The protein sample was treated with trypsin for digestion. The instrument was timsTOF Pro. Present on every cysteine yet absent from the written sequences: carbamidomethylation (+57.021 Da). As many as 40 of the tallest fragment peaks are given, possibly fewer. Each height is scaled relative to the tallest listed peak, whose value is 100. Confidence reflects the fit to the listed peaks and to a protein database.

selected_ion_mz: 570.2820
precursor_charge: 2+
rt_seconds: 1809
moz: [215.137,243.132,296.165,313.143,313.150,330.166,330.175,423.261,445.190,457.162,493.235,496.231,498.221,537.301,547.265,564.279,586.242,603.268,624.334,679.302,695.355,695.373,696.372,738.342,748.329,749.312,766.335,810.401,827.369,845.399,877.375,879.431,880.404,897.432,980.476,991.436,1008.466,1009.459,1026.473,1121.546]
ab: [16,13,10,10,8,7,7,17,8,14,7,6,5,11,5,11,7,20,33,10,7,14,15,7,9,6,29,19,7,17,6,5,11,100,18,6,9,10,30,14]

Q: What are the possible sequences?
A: {"LESDASNKYL": 0.99}

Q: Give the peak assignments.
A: y3 +KYL 423.261 | y4 +N 537.301 | y5 +S 624.334 | y6 +A 695.373 | y7 +D 810.401 | y8 +S 897.432 | y9 +E 1026.473 | b2 +LE 243.132 | b3 +S 330.166 | b4 +D 445.190 | b6 +AS 603.268 | b8 +NK 845.399 | b9 +Y 1008.466 | y8-H2O 879.431 | y8-NH3 880.404 | y9-NH3 1009.459 | b5-H2O 498.221 | b9-NH3 991.436 | a2 215.137 | int. SNK 330.175